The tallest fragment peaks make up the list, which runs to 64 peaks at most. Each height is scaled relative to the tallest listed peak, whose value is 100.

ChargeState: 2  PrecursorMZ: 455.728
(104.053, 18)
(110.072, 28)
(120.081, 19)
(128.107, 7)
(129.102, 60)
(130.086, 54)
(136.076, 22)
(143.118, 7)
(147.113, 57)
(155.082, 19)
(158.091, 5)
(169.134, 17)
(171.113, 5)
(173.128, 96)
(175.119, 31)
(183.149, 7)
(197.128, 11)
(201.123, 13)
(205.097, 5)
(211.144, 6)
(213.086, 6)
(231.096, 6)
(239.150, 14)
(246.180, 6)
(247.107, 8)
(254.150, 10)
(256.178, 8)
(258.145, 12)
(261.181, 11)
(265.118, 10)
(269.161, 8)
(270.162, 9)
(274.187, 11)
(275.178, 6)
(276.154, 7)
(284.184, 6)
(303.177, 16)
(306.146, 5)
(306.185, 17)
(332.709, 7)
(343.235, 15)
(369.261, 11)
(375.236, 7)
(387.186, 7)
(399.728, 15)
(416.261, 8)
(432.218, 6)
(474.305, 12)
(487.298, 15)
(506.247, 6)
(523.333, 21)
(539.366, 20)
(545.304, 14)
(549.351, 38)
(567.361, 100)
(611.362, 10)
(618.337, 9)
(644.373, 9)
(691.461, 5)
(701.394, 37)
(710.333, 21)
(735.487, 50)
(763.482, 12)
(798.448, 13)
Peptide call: SIGFTEEK [99%]
Mods: none
Formula: C40H63N9O15
Monoisotopic mass: 909.4444 Da
Matched intensity: 31%
Cleavages seen: 5 of 7
Organism: Neurospora crassa
Peak annotations: 120.081 is imm F | 129.102 is y1-H2O | 130.086 is y1-NH3 | 147.113 is y1 | 173.128 is a2 | 201.123 is b2 | 258.145 is b3 | 276.154 is y2 | 306.146 is internal GFT | 387.186 is y3-H2O | 506.247 is y4 | 710.333 is y6

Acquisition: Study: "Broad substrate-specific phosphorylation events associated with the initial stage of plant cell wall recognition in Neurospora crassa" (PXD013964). Organism(s): Neurospora crassa. Sample details: strain: FGSC 2489; genotype: wild type; medium: Vogel's salts, pre-grown on 2% sucrose; treatment: glucomannodextrins; dose: 2 mM; time: 2 minute. Proteins were proteolysed with trypsin. Analysis was carried out on Q Exactive.